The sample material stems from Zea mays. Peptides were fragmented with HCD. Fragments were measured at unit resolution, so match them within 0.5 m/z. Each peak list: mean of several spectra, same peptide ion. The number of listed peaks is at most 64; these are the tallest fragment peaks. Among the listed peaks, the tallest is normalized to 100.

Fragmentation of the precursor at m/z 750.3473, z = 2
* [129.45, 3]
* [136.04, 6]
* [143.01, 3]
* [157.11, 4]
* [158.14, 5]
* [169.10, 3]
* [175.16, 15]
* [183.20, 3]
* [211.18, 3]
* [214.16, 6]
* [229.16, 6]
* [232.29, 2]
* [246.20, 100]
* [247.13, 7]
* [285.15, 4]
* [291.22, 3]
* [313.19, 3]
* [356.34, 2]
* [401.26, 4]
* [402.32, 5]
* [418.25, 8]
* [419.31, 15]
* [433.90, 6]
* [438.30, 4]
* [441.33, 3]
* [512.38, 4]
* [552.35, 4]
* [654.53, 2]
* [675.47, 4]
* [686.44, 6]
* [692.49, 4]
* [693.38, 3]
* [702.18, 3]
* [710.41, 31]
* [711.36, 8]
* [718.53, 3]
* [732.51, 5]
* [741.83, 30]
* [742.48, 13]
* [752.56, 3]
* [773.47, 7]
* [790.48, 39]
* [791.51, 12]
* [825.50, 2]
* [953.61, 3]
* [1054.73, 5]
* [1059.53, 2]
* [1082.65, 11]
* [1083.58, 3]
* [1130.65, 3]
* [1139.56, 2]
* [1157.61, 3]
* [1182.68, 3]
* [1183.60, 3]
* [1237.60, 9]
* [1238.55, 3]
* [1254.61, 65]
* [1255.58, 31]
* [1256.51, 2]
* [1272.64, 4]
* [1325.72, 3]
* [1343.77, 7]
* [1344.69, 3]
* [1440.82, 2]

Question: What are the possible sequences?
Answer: RAAAAAYDYEGDAR (prob. 99%)

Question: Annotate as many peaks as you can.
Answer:
y1: 175.16
y2: 246.20
y4: 418.25
y6: 710.41
y7: 825.50
y9: 1059.53
y10: 1130.65
y12: 1272.64
y13: 1343.77
b5: 441.33
b6: 512.38
b7: 675.47
b8: 790.48
b9: 953.61
b10: 1082.65
b11: 1139.56
b12: 1254.61
y1-H2O: 157.11
y1-NH3: 158.14
y2-NH3: 229.16
y4-NH3: 401.26
b2-NH3: 211.18
b8-NH3: 773.47
b12-NH3: 1237.60
precursor-H2O++: 741.83
imm Y: 136.04
y6 iso1: 711.36
b8 iso1: 791.51
b10 iso1: 1083.58
b12-NH3 iso1: 1238.55
b12 iso1: 1255.58
y13 iso1: 1344.69

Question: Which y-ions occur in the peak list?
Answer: y1, y2, y4, y6, y7, y9, y10, y12 and y13.